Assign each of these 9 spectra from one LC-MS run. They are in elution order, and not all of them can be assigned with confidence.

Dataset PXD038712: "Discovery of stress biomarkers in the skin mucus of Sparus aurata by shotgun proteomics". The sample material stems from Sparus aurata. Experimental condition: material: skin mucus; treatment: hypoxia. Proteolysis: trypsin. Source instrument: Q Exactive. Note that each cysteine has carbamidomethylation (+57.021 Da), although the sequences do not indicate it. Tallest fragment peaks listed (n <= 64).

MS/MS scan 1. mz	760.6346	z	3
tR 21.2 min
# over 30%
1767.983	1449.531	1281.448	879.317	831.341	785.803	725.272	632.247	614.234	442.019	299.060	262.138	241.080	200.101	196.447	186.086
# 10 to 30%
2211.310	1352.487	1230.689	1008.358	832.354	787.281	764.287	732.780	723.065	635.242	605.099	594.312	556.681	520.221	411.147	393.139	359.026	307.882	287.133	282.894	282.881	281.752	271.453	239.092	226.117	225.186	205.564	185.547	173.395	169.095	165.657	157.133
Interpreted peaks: 262.138 = y2 +DK | 520.221 = y4 +EE | 635.242 = y5 +D | 764.287 = y6 +E | 879.317 = y7 +D | 1008.358 = y8 +E | 1281.448 = y11 +GSE | 1352.487 = y12 +A | 1449.531 = y13 +P | 725.272 = y13 2+ | 632.247 = b6 | 831.341 = b8 +AQ | 241.080 = b2-H2O | 614.234 = b6-H2O | 169.095 = internal PA | 186.086 = internal GQ | 200.101 = internal QA | 226.117 = internal QP | 287.133 = internal TGQ
Interpretation: EESTGQAQPAGSEEDEDEEDK
Confidence: confident
Other candidates: nothing close
Modifications: none
Molecular formula: C88H134N24O47
Calculated monoisotopic mass: 2278.8833 Da
Intensity explained: 55%
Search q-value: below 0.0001

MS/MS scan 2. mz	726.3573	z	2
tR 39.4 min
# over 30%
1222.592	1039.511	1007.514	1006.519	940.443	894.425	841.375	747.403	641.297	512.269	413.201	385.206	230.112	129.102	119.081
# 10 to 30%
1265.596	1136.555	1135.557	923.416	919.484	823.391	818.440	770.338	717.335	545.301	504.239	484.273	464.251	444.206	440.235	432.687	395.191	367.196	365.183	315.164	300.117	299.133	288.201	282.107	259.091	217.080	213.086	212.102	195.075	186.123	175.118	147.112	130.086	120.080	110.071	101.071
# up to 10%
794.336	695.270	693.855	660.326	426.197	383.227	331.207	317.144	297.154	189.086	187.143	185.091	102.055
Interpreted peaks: 147.112 = y1 +K | 365.183 = y3 +SM | 464.251 = y4 +V | 747.403 = y7 +PSV | 818.440 = y8 +A | 919.484 = y9 +T | 1006.519 = y10 +S | 1135.557 = y11 +E | 1222.592 = y12 +S | 230.112 = b2 +TQ | 317.144 = b3 +S | 129.102 = y1-H2O | 130.086 = y1-NH3 | 212.102 = b2-H2O | 213.086 = b2-NH3 | 299.133 = b3-H2O | 300.117 = b3-NH3 | 383.227 = internal PSVV | 101.071 = immonium Q | 102.055 = immonium E | 1007.514 = y10 isotope
Interpretation: TQSESTAPSVVSMK
Confidence: confident
Other candidates: nothing close
Modifications: none
Molecular formula: C59H102N16O24S
Calculated monoisotopic mass: 1450.6974 Da
Intensity explained: 34%
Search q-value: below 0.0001

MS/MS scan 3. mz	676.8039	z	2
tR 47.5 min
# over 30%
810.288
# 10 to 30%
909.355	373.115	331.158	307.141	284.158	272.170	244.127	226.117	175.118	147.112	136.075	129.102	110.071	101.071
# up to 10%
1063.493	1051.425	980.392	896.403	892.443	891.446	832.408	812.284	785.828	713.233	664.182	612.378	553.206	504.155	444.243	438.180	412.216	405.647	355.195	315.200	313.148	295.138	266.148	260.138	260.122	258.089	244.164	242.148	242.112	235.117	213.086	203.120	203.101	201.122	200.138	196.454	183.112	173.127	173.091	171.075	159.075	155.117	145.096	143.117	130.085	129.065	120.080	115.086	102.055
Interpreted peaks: 147.112 = y1 +K | 307.141 = y2 +C | 438.180 = y3 +M | 553.206 = y4 +D | 713.233 = y5 +C | 810.288 = y6 +P | 405.647 = y6 2+ | 909.355 = y7 +V | 980.392 = y8 +A | 1051.425 = y9 +A | 201.122 = b2 +LS | 444.243 = b5 +TAA | 129.102 = y1-H2O | 130.085 = y1-NH3 | 183.112 = b2-H2O | 284.158 = b3-H2O | 355.195 = b4-H2O | 173.127 = a2 | 145.096 = internal TA-CO | 173.091 = internal TA | 226.117 = internal TAA-H2O | 242.112 = internal STA-H2O | 242.148 = internal AAV | 244.127 = internal TAA | 258.089 = internal PC | 260.122 = internal STA | 331.158 = internal STAA | 373.115 = internal PCD | 504.155 = internal PCDM | 664.182 = internal PCDMC
Interpretation: LSTAAVPCDMCK
Confidence: confident
Other candidates: nothing close
Modifications: only the fixed ones
Molecular formula: C54H93N15O19S3
Calculated monoisotopic mass: 1351.5934 Da
Intensity explained: 62%
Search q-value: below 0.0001

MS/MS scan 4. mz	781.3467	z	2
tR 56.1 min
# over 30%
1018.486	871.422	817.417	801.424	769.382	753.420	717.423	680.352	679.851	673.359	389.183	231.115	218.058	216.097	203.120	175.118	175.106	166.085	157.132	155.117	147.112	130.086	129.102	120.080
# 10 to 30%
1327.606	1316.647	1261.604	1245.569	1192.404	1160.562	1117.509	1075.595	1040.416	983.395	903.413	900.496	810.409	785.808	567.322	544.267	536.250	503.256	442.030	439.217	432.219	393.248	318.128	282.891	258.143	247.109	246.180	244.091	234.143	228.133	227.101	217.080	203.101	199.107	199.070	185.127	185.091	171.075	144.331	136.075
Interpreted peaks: 175.118 = y1 +R | 432.219 = y4 +GAE | 503.256 = y5 +A | 673.359 = y7 +GL | 903.413 = y9 +DD | 1117.509 = y11 +DV | 1245.569 = y12 +Q | 218.058 = b2 +GC | 1327.606 = y13-NH3
Interpretation: GCVQDVDDGLAGAER
Confidence: fairly confident
Other candidates: nothing close
Modifications: only the fixed ones
Molecular formula: C61H100N20O26S
Calculated monoisotopic mass: 1560.6838 Da
Intensity explained: 12%
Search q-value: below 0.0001

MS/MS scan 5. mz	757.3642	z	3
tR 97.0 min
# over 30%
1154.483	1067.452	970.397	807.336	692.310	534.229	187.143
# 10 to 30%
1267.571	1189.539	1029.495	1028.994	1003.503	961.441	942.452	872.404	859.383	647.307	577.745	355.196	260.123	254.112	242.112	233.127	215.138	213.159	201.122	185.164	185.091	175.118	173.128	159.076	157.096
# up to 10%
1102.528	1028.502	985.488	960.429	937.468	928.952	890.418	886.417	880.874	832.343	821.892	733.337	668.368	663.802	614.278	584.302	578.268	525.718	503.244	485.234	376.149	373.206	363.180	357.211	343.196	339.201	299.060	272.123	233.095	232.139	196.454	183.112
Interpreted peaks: 175.118 = y1 +R | 232.139 = y2 +G | 363.180 = y3 +M | 578.268 = y5 +SQ | 692.310 = y6 +N | 807.336 = y7 +D | 970.397 = y8 +Y | 1067.452 = y9 +P | 534.229 = y9 2+ | 1154.483 = y10 +S | 577.745 = y10 2+ | 1267.571 = y11 +L | 159.076 = b2 +SA | 260.123 = b3 +T | 373.206 = b4 +L | 890.418 = b9 | 1003.503 = b10 +L | 525.718 = y9-NH3 2+ | 242.112 = b3-H2O | 355.196 = b4-H2O | 584.302 = b6-H2O | 872.404 = b9-H2O | 985.488 = b10-H2O | 157.096 = internal SP-CO | 173.128 = internal LS-CO | 183.112 = internal LS-H2O | 185.091 = internal SP | 187.143 = internal TL-CO | 201.122 = internal LS | 215.138 = internal TL | 343.196 = internal TLQ | 376.149 = internal PYD
Interpretation: SATLQTSSNLLSPYDNSQMGR
Confidence: confident
Other candidates: nothing close
Modifications: none
Molecular formula: C93H152N28O36S
Calculated monoisotopic mass: 2269.0645 Da
Intensity explained: 66%
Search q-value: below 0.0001

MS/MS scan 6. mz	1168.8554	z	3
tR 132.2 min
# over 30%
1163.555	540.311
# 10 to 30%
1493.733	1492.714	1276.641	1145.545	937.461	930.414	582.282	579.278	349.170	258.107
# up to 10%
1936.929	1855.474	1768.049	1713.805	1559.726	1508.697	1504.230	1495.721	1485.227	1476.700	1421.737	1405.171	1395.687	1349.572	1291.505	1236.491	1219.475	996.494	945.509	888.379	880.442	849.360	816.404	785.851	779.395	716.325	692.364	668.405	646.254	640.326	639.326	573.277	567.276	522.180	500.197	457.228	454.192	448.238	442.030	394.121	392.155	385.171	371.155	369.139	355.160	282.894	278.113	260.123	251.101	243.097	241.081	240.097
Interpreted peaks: 349.170 = y3 +DSK | 448.238 = y4 +V | 579.278 = y5 +M | 692.364 = y6 +I | 779.395 = y7 +S | 880.442 = y8 +T | 937.461 = y9 +G | 1163.555 = y11 +PE | 582.282 = y11 2+ | 1276.641 = y12 +L | 1492.714 = y14 +SE | 457.228 = b4 | 849.360 = b8 | 1236.491 = b11 +EEE | 1349.572 = b12 +L | 1145.545 = y11-H2O | 573.277 = y11-H2O 2+ | 716.325 = b7-H2O | 251.101 = internal YS | 278.113 = internal YGG | 385.171 = internal PEGT | 394.121 = internal DDY
Interpretation: LIDDYGGDEEELSGGGGAGGYSELPEGTSIMVDSK
Confidence: fairly confident
Other candidates: nothing close
Modifications: none
Molecular formula: C147H226N36O61S
Calculated monoisotopic mass: 3503.5410 Da
Intensity explained: 52%
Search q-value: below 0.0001

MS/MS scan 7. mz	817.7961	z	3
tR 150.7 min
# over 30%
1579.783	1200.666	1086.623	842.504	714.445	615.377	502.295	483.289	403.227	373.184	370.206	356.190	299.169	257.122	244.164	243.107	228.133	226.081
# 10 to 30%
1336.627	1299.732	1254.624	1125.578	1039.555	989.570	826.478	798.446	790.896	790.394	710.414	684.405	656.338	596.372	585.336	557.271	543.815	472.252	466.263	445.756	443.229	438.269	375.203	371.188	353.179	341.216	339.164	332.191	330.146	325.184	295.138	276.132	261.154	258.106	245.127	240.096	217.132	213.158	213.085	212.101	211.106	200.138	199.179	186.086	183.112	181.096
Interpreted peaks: 261.154 = y2 +NK | 332.191 = y3 +A | 403.227 = y4 +A | 502.295 = y5 +V | 615.377 = y6 +L | 714.445 = y7 +V | 842.504 = y8 +Q | 989.570 = y9 +F | 1086.623 = y10 +P | 543.815 = y10 2+ | 1200.666 = y11 +N | 1299.732 = y12 +V | 228.133 = b2 +IN | 299.169 = b3 +A | 370.206 = b4 +A | 483.289 = b5 +L | 596.372 = b6 +I | 710.414 = b7 +N | 1039.555 = b10 +PTM | 211.106 = b2-NH3 | 353.179 = b4-NH3 | 466.263 = b5-NH3 | 200.138 = a2 | 186.086 = internal NA | 212.101 = internal NP | 213.158 = internal LV | 217.132 = internal PF-CO | 245.127 = internal PF | 257.122 = internal NAA | 276.132 = internal FQ | 325.184 = internal INP | 330.146 = internal PTM | 341.216 = internal LIN | 373.184 = internal PFQ | 438.269 = internal LINP | 443.229 = internal PTML | 472.252 = internal PFQV | 585.336 = internal PFQVL | 656.338 = internal PTMLVN | 684.405 = internal PFQVLV
Interpretation: INAALINPTMLVNPFQVLVAANK
Confidence: confident
Other candidates: nothing close
Modifications: none
Molecular formula: C112H187N29O30S
Calculated monoisotopic mass: 2450.3719 Da
Intensity explained: 67%
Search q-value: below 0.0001
Looks chimeric with: NQLLEQFPDIESWLNHIMPK [z=3] - 243.107 = b2 | 244.164 = y2 | 356.190 = b3 | 375.203 = y3 | 1125.578 = y9 | 1254.624 = y10 | 1579.783 = y13

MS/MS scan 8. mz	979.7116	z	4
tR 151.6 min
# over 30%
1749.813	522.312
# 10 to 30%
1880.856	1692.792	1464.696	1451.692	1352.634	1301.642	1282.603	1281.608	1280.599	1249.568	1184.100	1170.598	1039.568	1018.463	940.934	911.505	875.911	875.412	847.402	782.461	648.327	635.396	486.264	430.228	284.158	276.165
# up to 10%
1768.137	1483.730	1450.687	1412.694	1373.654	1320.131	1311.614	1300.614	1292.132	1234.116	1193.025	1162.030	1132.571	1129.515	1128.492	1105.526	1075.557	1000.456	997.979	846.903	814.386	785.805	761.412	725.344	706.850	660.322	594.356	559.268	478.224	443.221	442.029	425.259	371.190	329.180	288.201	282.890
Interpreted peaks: 288.201 = y2 +LR | 425.259 = y3 +H | 522.312 = y4 +P | 635.396 = y5 +L | 782.461 = y6 +F | 911.505 = y7 +E | 1039.568 = y8 +Q | 430.228 = b4 | 847.402 = b8 | 284.158 = b3-H2O | 329.180 = internal TLN | 443.221 = internal LNTN
Interpretation: STLQNTTTEGMQTTLNTNLMGPMYM[Oxidation]TQEFLPHLR
Confidence: tentative
Other candidates: STLQNTTTEGMQTTLNTNLMGPM[Oxidation]YMTQEFLPHLR (doubtful); STLQNTTTEGMQTTLNTNLM[Oxidation]GPMYMTQEFLPHLR (doubtful); STLQNTTTEGM[Oxidation]QTTLNTNLMGPMYMTQEFLPHLR (doubtful)
The peaks do not settle the modification site.

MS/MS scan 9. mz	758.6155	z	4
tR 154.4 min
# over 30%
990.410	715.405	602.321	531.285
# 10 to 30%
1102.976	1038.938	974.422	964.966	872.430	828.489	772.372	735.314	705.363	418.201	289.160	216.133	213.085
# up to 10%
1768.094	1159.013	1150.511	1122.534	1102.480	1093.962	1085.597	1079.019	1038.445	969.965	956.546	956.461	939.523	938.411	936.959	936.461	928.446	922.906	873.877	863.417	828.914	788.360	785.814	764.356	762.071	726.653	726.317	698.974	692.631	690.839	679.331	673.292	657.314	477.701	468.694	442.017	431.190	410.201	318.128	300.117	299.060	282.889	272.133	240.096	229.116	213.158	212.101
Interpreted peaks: 289.160 = y2 +NR | 418.201 = y3 +E | 531.285 = y4 +L | 602.321 = y5 +A | 715.405 = y6 +I | 828.489 = y7 +L | 956.546 = y8 +Q | 1085.597 = y9 +E | 679.331 = y24 4+ | 318.128 = b3 +[Acetyl]-STS | 938.411 = b17 2+ | 1038.445 = b19 2+ +AE | 1102.480 = b20 2+ +Q | 1159.013 = b21 2+ +L | 272.133 = y2-NH3 | 939.523 = y8-NH3 | 213.085 = b2-H2O | 300.117 = b3-H2O | 1093.962 = b20-NH3 2+ | 216.133 = internal SK | 229.116 = internal DL | 1038.938 = b19 2+ isotope | 1102.976 = b20 2+ isotope
Interpretation: [Acetyl]-STSKSNM[Oxidation]SDLGQSLYAM[Oxidation]AEQLIALENR
Confidence: fairly confident
Other candidates: nothing close
Modifications: acetylation on the N-terminus, oxidation on M7 and oxidation on M17
Molecular formula: C125H207N35O48S2
Calculated monoisotopic mass: 3030.4274 Da
Intensity explained: 54%
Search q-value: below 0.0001